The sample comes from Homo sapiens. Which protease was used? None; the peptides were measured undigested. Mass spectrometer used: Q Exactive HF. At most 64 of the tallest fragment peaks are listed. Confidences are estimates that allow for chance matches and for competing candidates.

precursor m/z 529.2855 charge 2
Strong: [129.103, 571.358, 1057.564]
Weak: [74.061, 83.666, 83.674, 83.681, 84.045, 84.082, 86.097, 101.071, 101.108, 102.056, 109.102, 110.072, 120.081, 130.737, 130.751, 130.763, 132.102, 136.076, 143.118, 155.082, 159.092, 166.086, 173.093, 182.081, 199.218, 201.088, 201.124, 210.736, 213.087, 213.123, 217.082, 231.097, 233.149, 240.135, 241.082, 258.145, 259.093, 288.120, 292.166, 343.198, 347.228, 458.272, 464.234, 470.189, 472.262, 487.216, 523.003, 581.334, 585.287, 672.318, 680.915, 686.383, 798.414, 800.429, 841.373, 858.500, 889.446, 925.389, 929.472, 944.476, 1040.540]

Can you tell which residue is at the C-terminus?
L/I = leucine or isoleucine.

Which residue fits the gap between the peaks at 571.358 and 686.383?
The difference is 115.025, which corresponds to aspartate (D), residue mass 115.027.

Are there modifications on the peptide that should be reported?
No.

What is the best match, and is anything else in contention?
KENDPSVRL - 0.99

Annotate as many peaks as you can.
84.045: immonium E-H2O; 84.082: immonium K-NH3; 86.097: immonium L/I; 101.108: a1; 102.056: immonium E; 132.102: y1; 240.135: b2-H2O; 258.145: b2; 470.189: b4-NH3; 487.216: b4; 571.358: y5; 686.383: y6; 800.429: y7; 929.472: y8; 1057.564: p

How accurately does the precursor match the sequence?
Calculated m/z: 529.2855; error: +0.1 ppm.

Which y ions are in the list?
y1, y5, y6, y7 and y8.

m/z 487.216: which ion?
That's b4 at m/z 487.216, in other words the first 4 residues (KEND), charge 1+.

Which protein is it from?
Integrator complex subunit 4 (INTS4, Q96HW7), residues 82 to 90.